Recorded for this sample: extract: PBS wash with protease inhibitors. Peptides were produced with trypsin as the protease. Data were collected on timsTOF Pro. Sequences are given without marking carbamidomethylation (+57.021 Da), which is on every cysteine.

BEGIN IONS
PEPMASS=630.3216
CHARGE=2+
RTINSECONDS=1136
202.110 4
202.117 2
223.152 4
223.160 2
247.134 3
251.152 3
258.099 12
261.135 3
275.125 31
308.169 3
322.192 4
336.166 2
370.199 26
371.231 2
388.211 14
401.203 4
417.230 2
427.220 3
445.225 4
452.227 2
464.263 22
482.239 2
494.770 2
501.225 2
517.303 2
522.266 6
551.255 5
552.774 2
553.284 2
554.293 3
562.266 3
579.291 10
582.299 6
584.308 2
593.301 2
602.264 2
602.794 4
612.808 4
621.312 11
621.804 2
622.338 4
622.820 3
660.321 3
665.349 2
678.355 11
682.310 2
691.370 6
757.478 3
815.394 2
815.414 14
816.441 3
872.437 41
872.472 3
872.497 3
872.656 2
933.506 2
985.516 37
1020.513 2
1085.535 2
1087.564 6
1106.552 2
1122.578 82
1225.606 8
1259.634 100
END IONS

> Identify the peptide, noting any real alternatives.
HHLGHVDAAFR
P(correct): 0.99

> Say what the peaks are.
247.134 -> a(2) | 251.152 -> internal HL | 275.125 -> b(2) | 308.169 -> internal HLG | 322.192 -> y(2) | 370.199 -> b(3)-H2O | 388.211 -> b(3) | 427.220 -> b(4)-H2O | 445.225 -> b(4) | 464.263 -> y(4) | 553.284 -> y(10)-NH3++ | 554.293 -> a(5) | 562.266 -> y(5)-NH3 | 579.291 -> y(5) | 582.299 -> b(5) | 621.312 -> p-H2O++ | 621.804 -> p-NH3++ | 678.355 -> y(6) | 815.414 -> y(7) | 872.437 -> y(8) | 985.516 -> y(9) | 1085.535 -> b(10) | 1122.578 -> y(10) | 1259.634 -> p

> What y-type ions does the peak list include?
y2, y4, y5, y6, y7, y8, y9 and y10.

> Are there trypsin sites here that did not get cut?
The peptide contains none.

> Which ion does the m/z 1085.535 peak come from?
The m/z 1085.535 peak is b(10), meaning the first 10 residues (HHLGHVDAAF), charge 1+.

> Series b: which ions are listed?
b2, b3, b4, b5 and b10.